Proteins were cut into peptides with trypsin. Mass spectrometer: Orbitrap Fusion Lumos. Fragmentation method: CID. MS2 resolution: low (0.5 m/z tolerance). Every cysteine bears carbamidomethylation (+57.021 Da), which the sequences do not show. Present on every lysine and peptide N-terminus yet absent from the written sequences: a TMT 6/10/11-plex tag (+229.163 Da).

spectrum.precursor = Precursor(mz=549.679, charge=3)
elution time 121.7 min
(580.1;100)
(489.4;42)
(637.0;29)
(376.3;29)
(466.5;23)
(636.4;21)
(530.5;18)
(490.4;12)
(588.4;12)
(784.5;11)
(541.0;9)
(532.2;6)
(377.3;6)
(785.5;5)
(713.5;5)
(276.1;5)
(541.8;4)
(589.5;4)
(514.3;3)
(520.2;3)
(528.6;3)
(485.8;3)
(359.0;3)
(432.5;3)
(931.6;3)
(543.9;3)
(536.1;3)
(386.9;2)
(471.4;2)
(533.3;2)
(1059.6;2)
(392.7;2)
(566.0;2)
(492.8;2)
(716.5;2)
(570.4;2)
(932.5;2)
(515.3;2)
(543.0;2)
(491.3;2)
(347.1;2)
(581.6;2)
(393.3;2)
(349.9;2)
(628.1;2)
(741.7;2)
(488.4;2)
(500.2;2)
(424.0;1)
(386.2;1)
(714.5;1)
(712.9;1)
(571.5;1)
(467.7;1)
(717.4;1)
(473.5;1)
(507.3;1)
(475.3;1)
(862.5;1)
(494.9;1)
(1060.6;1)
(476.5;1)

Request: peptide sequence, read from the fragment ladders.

The uncharged mass of the precursor at m/z 549.679 (3+) is 1646.015 Da.

In the y series, reading runs from the C-terminus and begins at water plus a proton (19.018):
y1 376.3: +357.3 = K(+229.16)
y2 489.4: +113.1 = L/I
y3 588.4: +99.0 = V
Remainder from the last y ion to MH+: 1058.6 = a gap that this step does not resolve

b series, N-terminal end first, starting from the mass of a proton (1.007):
b? 713.5: +712.5 = a gap that this step does not resolve
b? 784.5: +71.0 = A
b? 931.6: +147.1 = F
b? 1059.6: +128.0 = Q
Final b -> MH+ less water: 569.4 = a gap that this step does not resolve

The steps fix {712.5}AFQVLK, where a mass stands for residues that they leave open. I and L are not distinguished.

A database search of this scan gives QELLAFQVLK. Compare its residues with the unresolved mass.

Gap 712.5 -> [TMT6plex]-QELL (712.432)
Whole peptide: calculated 1646.017 Da, measured 1646.015.

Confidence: very strong, 99%
Interpreted peaks: b8++ (580.1), y2 (489.4), y1 (376.3), b6++ (466.5), b9++ or y9-H2O++ (636.4), b7++ (530.5), y2 iso1 (490.4), y3 (588.4), b5 (784.5), y1 iso1 (377.3), b5 iso1 (785.5), b4 (713.5), y3 iso1 (589.5), y4++ (359.0), y5++ (432.5), b6 (931.6), y2-H2O (471.4), b7 (1059.6), b5++ (392.7), b6 iso1 (932.5), b4 iso1 (714.5), b7 iso1 (1060.6)